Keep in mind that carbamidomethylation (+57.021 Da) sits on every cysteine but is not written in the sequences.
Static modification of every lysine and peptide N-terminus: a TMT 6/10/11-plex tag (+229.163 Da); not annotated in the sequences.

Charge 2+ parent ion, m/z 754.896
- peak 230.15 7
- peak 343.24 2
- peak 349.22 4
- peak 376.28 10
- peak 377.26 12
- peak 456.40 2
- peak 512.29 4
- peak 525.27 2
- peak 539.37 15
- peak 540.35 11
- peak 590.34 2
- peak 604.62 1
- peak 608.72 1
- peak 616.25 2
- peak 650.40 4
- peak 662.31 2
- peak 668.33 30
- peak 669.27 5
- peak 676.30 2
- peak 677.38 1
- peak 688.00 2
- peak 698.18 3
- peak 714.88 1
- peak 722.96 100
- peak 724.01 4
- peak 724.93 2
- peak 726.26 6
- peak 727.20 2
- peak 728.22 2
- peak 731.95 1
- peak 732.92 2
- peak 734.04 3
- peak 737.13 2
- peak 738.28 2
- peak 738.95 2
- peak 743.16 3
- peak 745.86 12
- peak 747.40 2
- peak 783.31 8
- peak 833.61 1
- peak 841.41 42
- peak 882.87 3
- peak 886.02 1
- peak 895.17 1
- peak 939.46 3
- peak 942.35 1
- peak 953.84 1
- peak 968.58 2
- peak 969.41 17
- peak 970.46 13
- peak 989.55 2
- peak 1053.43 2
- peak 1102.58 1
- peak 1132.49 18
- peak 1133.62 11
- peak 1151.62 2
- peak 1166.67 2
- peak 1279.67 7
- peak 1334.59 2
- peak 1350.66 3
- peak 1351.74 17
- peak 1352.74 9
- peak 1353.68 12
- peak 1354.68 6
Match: FYWDEYK (secure)
Modifications: only the fixed ones; Molecular formula: C69[13C]8H103N11[15N]2O18; Theoretical neutral mass: 1507.7753 Da; Intensity explained: 41%; Bond coverage: 6 of 6; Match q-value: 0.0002; Protein: E3 ubiquitin-protein ligase RNF123 (Rnf123, Q5XPI3); Residues: 567-573
Labelled peaks: 349.22: a(1), 376.28: y(1), 377.26: b(1), 512.29: a(2), 539.37: y(2), 650.40: y(3)-H2O, 668.33: y(3), 669.27: y(3) 13C, 726.26: b(3), 727.20: b(3) 13C, 745.86: parent-H2O^2, 783.31: y(4), 841.41: b(4), 969.41: y(5), 1132.49: y(6)

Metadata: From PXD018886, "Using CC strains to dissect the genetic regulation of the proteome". Organism: Mus musculus. Sample conditions: material: liver; strain: Collaborative Cross inbred strains (mixed); mixed: 10 Collaborative Cross mice of both sexes plus pooled reference channel. The digestion used trypsin. Spectra were acquired by CID fragmentation; the instrument was Orbitrap Fusion Lumos. Fragment tolerance: 0.5 m/z.